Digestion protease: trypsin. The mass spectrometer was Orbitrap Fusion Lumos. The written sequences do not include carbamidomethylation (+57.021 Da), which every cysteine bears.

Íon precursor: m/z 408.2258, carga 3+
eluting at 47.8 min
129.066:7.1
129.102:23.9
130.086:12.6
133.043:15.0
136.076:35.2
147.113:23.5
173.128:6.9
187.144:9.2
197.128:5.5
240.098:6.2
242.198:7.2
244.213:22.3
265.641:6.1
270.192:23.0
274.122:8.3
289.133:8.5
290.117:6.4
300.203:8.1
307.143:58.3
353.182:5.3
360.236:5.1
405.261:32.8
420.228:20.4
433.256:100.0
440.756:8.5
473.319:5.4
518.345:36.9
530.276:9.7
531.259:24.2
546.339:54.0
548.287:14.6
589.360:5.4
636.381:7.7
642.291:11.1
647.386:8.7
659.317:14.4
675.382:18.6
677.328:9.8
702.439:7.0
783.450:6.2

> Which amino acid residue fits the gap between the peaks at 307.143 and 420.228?
The step is 113.085; leucine or isoleucine (L/I) has residue mass 113.084 and matches it.

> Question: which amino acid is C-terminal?
Lysine (K)

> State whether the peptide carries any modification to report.
The answer is no.

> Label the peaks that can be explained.
433.256 (b3), 307.143 (y2), 546.339 (b4), 518.345 (a4), 136.076 (imm(Y)), 405.261 (a3), 531.259 (y4-17), 129.102 (y1-18), 147.113 (y1), 270.192 (b2), 420.228 (y3), 675.382 (b5), 133.043 (imm(C(cam))), 548.287 (y4), 659.317 (y5-18), 130.086 (y1-17), 677.328 (y5), 530.276 (y4-18), 647.386 (a5), 289.133 (y2-18), 274.122 (internal-IC), 242.198 (a2), 290.117 (y2-17)

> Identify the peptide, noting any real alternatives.
* RLYLEQICK (confidence 99%)
Probably mixed in: EDTPFYIGKR (3+, m/z 409.21): 360.236 (y3), 473.319 (y4), 636.381 (y5), 783.450 (y6)